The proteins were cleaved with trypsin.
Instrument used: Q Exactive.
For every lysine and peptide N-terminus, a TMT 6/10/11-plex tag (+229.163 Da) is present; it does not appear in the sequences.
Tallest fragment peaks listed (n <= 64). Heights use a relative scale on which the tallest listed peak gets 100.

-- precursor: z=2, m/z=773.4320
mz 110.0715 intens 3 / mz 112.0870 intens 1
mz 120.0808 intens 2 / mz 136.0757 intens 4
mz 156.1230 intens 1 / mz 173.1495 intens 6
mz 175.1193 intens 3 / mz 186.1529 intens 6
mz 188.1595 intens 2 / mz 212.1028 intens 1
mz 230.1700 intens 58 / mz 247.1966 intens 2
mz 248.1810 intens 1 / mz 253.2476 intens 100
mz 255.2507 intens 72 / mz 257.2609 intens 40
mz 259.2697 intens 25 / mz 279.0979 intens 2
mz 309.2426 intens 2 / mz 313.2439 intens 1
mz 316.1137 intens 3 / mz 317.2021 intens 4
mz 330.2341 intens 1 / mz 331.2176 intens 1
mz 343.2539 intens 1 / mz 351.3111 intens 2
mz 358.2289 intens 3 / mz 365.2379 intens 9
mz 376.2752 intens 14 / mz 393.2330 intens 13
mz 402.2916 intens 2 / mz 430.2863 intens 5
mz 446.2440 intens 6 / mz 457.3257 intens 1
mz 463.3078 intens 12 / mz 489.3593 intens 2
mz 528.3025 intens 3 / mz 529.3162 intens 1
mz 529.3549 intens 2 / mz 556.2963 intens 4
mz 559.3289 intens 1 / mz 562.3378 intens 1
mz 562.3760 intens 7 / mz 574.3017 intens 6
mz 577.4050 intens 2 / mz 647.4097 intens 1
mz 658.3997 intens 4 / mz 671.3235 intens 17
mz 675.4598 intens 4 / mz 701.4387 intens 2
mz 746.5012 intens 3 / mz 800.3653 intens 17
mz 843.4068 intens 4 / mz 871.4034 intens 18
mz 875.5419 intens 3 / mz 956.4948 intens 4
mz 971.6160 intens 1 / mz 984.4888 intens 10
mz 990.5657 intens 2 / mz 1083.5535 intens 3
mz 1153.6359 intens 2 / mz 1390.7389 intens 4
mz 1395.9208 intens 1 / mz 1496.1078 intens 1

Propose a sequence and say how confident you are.
YYDEALVSK
Confidence: 0.99

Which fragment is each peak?
376.2752 = y1 | 463.3078 = y2 | 562.3760 = y3 | 675.4598 = y4 | 746.5012 = y5 | 875.5419 = y6 | 990.5657 = y7 | 1153.6359 = y8 | 393.2330 = b1 | 556.2963 = b2 | 671.3235 = b3 | 800.3653 = b4 | 871.4034 = b5 | 984.4888 = b6 | 1083.5535 = b7 | 365.2379 = a1 | 528.3025 = a2 | 843.4068 = a5 | 956.4948 = a6 | 316.1137 = internal-DEA | 136.0757 = imm. Y | 230.1700 = tag ion

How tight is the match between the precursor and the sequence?
Taking 773.4319 as the calculated m/z, the error equals +0.2 ppm.

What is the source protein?
phosphoenolpyruvate carboxylase (KIW84_064879, A0A9D4WDV9, Pisum sativum), residues 943 to 951.